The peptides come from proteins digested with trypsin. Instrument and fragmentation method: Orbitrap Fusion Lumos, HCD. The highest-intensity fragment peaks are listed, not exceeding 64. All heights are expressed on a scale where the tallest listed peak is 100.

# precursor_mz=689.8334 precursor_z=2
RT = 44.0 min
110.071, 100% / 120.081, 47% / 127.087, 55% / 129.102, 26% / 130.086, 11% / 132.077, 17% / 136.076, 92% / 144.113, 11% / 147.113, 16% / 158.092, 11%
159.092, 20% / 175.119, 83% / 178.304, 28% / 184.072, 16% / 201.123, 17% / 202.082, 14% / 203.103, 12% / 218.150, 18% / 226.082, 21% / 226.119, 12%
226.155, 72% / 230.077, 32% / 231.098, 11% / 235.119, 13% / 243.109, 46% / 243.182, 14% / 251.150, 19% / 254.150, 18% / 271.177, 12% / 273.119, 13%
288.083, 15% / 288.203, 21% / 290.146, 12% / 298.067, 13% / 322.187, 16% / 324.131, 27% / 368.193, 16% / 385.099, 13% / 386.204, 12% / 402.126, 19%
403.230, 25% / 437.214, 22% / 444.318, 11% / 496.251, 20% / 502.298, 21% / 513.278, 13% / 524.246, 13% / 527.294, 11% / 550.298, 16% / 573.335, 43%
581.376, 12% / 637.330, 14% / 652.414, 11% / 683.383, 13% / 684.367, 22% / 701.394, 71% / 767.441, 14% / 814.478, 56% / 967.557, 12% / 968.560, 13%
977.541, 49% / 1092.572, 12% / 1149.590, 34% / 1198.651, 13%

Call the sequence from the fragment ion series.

Precursor (2+) at m/z 689.8334: neutral mass 1377.652 Da.

y series (read from the C-terminus; start 19.018, water plus a proton):
y1 175.119: +156.101 = R
y2 290.146: +115.027 = D
y3 403.230: +113.084 = L/I
y4 502.298: +99.068 = V
y5 573.335: +71.037 = A
y6 701.394: +128.059 = Q
y7 814.478: +113.084 = L/I
y8 977.541: +163.063 = Y
y9 1092.572: +115.031 = D
y10 1149.590: +57.018 = G
Delta mass, final y ion to intact peptide (MH+): 229.07 = a gap consistent with D + N

Beginning at a proton (1.007), read the b ions from the N-terminus:
b2 230.077: +229.070 = a gap consistent with D + N
b4 402.126: +172.049 = a gap consistent with D + G

Result: {229.070}GDYLQAVLDR, incomplete where a mass is shown. I and L are not distinguished.

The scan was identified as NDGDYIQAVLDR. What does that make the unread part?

229.070 = ND (calculated 229.070)
Calculated mass 1377.652 Da; observed 1377.652 Da.

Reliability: 99%
Annotation:
| m/z | ion |
|---|---|
| 136.08 | imm Y |
| 158.09 | y1-NH3 |
| 175.12 | y1 |
| 202.08 | a2 |
| 230.08 | b2 |
| 273.12 | y2-NH3 |
| 288.08 | internal DGD |
| 290.15 | y2 |
| 385.10 | b4-NH3 |
| 386.20 | y3-NH3 |
| 402.13 | b4 |
| 403.23 | y3 |
| 502.30 | y4 |
| 573.34 | y5 |
| 683.38 | y6-H2O |
| 684.37 | y6-NH3 |
| 701.39 | y6 |
| 814.48 | y7 |
| 977.54 | y8 |
| 1092.57 | y9 |
| 1149.59 | y10 |